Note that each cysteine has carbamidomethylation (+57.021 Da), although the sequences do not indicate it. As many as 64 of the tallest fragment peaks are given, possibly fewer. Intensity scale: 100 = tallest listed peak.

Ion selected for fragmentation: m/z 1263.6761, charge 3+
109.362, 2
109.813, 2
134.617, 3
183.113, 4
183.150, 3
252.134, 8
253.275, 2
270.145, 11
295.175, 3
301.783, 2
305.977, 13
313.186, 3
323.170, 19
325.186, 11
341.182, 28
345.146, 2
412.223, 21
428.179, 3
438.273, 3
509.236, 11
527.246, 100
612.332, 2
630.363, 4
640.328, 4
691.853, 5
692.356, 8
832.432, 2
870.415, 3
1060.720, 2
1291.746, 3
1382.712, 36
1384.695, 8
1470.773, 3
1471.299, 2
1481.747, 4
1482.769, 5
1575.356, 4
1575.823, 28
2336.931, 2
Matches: {"(+26.02)-VGSAADIPINISETDLSLLTATVVPPSGREEPCLLK": "40%"}
Annotated peaks:
183.11: b2
252.13: b3-H2O
270.15: b3
313.19: a4
323.17: b4-H2O
325.19: int. PIN
341.18: b4
412.22: b5
438.27: int. IPIN
509.24: b6-H2O
527.25: b6
612.33: a7
630.36: y5
640.33: b7
691.85: y12^2
1382.71: y12
1575.36: y29^2

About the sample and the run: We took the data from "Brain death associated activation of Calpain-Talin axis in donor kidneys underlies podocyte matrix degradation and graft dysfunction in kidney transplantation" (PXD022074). The sample under study is from Homo sapiens. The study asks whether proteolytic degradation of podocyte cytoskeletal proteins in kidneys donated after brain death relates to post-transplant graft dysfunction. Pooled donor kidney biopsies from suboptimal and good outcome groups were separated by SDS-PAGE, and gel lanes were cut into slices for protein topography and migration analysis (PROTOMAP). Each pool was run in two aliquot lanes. The sample: run type: fraction series; material: kidney cortex biopsy, pooled; fraction: gel slice 04. Proteins were digested with trypsin. Acquisition instrument: Q Exactive HF.